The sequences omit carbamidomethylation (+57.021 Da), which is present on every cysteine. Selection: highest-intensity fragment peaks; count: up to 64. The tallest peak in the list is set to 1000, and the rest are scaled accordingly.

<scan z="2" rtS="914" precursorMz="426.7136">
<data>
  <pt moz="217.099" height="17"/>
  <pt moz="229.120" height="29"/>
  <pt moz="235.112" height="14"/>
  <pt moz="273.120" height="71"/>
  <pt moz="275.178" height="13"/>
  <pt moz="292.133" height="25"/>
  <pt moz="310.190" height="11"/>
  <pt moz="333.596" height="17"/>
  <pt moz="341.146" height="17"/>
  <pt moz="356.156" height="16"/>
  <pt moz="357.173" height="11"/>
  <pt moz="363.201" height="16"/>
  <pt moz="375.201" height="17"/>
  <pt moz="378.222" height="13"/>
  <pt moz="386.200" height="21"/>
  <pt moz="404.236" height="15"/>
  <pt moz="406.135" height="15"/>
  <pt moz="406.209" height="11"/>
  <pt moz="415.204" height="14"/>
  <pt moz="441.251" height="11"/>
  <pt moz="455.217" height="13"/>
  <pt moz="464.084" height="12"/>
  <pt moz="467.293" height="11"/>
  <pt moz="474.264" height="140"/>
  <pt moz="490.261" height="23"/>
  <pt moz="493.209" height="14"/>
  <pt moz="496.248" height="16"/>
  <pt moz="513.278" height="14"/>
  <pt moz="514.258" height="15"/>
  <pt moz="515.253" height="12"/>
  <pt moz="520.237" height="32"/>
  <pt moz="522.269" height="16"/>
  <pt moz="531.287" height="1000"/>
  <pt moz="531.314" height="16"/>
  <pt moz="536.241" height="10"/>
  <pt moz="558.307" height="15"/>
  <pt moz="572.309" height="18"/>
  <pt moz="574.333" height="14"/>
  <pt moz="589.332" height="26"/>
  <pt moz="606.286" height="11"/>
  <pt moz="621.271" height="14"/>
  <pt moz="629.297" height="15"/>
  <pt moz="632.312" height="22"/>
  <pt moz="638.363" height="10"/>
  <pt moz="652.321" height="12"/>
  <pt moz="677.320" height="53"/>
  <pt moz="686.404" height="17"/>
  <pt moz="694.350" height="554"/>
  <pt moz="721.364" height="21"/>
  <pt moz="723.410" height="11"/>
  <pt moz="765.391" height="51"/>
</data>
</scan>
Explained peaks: y4 = 474.264; y5 = 531.287; y6 = 694.350; y7 = 765.391; y2-NH3 = 273.120; y3-NH3 = 386.200; y4-NH3^2 = 229.120; y5-H2O = 513.278; y5-NH3 = 514.258; y6-NH3 = 677.320
Sequences that fit:
- SAYGALDR (prob. 99%)
Modified residues: none
Monoisotopic mass: 851.4137 Da
Share of listed intensity explained: 76%
Backbone bonds with an ion: 4 of 7
Protein match: Stalk cross-band protein StpA (stpA, A0A0H3CCF8)
Neutral mass: 851.413 Da

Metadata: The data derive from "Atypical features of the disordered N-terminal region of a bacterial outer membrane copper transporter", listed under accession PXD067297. The sample was sourced from Caulobacter vibrioides NA1000. The protease here was trypsin. The measurements were made on timsTOF Pro.